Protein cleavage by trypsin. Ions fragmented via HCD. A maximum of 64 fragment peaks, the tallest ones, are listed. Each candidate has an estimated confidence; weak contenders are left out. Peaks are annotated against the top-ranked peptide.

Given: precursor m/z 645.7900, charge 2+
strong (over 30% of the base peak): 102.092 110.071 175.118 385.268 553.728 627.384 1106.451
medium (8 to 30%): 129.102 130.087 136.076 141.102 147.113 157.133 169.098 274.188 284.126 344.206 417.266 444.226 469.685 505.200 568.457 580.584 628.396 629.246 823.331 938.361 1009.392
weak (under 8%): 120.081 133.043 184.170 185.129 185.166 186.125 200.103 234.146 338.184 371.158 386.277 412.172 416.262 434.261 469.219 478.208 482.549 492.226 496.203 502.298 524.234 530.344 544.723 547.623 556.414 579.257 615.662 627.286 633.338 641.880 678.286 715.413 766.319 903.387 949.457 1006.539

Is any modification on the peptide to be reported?
Yes. Reportable: carbamidomethylation on C8.

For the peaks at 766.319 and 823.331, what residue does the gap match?
Measured gap 57.012 versus residue mass 57.021: a match to glycine (G).

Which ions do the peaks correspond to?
{"110.071": "imm. H", "133.043": "imm. C(cam)", "136.076": "imm. Y", "141.102": "internal PA-CO", "157.133": "a2", "169.098": "internal PA", "175.118": "y1", "185.129": "b2", "284.126": "internal PAD", "338.184": "y2", "412.172": "y6^2", "469.219": "y3", "469.685": "y7^2", "478.208": "internal PADGH", "496.203": "y8-H2O^2", "505.200": "y8^2", "544.723": "y9-H2O^2", "553.728": "y9^2", "629.246": "y4", "766.319": "y5", "823.331": "y6", "938.361": "y7", "1009.392": "y8", "1106.451": "y9"}

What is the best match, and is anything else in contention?
- AIPADGHC[+57.0215]MYR	very high, 99%

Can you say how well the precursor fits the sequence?
Computed m/z 645.7895, giving +0.7 ppm error.

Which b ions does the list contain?
b2.

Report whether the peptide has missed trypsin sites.
None present.